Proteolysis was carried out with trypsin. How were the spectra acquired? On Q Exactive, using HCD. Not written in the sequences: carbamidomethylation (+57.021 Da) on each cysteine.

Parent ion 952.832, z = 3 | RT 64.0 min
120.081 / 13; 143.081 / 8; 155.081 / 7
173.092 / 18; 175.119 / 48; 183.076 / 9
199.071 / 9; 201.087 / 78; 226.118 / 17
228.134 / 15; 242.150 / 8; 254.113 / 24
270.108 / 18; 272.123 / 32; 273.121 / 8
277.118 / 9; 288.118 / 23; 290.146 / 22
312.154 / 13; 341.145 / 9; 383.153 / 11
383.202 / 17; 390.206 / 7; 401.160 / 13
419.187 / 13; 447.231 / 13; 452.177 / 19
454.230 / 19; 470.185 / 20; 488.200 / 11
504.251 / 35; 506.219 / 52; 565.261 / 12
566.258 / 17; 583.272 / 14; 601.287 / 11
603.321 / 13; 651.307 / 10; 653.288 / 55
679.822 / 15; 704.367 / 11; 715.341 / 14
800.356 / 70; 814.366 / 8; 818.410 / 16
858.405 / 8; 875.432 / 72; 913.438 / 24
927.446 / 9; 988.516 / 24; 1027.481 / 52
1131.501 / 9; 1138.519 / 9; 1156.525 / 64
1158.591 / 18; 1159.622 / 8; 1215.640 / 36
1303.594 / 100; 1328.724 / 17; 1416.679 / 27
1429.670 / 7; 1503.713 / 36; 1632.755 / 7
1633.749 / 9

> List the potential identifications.
  IQGGEGSNALGM[Oxidation]IGGAVIGGLLGNTVGGGTGR [0.99]

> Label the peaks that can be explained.
y_1 = 175.119, y_4 = 390.206, y_5 = 447.231, y_6 = 504.251, y_7 = 603.321, y_8 = 704.367, y_9 = 818.410, y_10 = 875.432, y_11 = 988.516, y_14 = 1215.640, y_15 = 1328.724, b_2 = 242.150, b_9 = 814.366, b_10 = 927.446, b_12 = 1131.501, b_16 = 1429.670, y_10-NH3 = 858.405, internal IGG = 228.134, internal SNA = 273.121

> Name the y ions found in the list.
y1, y4, y5, y6, y7, y8, y9, y10, y11, y14 and y15.

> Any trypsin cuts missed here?
No site was missed.

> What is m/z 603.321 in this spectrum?
Identity of m/z 603.321: y_7 - the last 7 residues (VGGGTGR), charge 1+.

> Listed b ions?
b2, b9, b10, b12 and b16.